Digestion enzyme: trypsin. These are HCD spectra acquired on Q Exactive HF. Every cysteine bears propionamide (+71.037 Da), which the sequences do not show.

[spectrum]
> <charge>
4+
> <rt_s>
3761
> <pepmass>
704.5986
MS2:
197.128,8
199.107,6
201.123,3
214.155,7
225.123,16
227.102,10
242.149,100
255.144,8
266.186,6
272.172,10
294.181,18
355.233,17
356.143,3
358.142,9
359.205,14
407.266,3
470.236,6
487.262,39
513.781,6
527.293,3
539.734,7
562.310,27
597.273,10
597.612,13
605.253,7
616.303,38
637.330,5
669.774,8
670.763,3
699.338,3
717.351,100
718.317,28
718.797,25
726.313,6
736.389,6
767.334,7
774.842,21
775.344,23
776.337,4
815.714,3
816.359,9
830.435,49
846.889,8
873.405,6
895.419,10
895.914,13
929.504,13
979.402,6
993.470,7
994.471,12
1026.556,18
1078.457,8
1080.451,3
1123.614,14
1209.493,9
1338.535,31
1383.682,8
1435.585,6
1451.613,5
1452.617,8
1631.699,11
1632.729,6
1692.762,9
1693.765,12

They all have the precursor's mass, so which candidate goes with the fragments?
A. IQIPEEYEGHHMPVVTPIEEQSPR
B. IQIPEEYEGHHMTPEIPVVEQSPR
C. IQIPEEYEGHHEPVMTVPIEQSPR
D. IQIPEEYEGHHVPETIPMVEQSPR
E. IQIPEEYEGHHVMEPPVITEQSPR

IQIPEEYEGHHVMEPPVITEQSPR, labeled E.

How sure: 99%
Peak annotations:
- internal PV, 197.128
- internal PE-CO, 199.107
- a2, 214.155
- b2-NH3, 225.123
- internal PE, 227.102
- b2, 242.149
- y2-NH3, 255.144
- y2, 272.172
- internal PPV, 294.181
- b3, 355.233
- internal PEE, 356.143
- internal MEP, 358.142
- y3, 359.205
- internal PPVI, 407.266
- y4-NH3, 470.236
- y4, 487.262
- y9++, 513.781
- y10++, 562.310
- b15+++, 597.273
- b15+++ M+1, 597.612
- y5, 616.303
- y6-H2O, 699.338
- y6, 717.351
- y7, 830.435
- b14++, 846.889
- b15++, 895.419
- b15++ M+1, 895.914
- y8, 929.504
- b17++, 993.470
- y9, 1026.556
- y10, 1123.614
- y12, 1383.682
- b14, 1692.762
- b14 M+1, 1693.765